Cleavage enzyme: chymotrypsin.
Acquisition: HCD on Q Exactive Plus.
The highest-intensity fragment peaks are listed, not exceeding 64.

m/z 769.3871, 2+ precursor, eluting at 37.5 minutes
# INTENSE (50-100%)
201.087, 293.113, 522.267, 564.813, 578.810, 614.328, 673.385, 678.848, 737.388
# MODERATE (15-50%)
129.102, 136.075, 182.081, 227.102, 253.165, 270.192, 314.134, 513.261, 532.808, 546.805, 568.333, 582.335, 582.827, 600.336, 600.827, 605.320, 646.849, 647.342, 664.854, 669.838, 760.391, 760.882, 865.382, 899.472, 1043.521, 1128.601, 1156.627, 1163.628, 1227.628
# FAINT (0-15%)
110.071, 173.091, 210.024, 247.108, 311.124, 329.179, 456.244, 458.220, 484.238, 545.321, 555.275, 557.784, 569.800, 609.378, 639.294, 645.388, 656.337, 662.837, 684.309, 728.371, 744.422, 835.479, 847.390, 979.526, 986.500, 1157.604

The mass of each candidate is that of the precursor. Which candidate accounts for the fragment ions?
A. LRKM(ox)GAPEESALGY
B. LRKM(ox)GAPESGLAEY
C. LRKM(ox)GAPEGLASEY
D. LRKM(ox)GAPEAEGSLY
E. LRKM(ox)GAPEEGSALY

(B)

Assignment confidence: 99%
Peaks accounted for: 136.075 -> immonium Y, 173.091 -> internal AE-CO, 182.081 -> y_1, 201.087 -> internal AE, 227.102 -> internal PE, 253.165 -> b_2-NH3, 270.192 -> b_2, 293.113 -> y_2-H2O, 311.124 -> y_2, 314.134 -> internal PES, 329.179 -> internal SGLA, 484.238 -> internal PESGL, 513.261 -> b_10-H2O++, 522.267 -> b_10++, 545.321 -> b_4, 555.275 -> internal PESGLA, 569.800 -> b_11-H2O++, 578.810 -> b_11++, 605.320 -> b_12-H2O++, 609.378 -> b_6-CH4SO, 614.328 -> b_12++, 639.294 -> y_6, 645.388 -> a_6, 669.838 -> b_13-H2O++, 673.385 -> b_6, 678.848 -> b_13++, 737.388 -> p-CH4SO++, 760.391 -> p-H2O++, 760.882 -> p-NH3++, 835.479 -> b_8-CH4SO, 847.390 -> y_8-H2O, 865.382 -> y_8, 899.472 -> b_8, 979.526 -> b_10-CH4SO, 986.500 -> b_9, 1043.521 -> b_10, 1156.627 -> b_11, 1227.628 -> b_12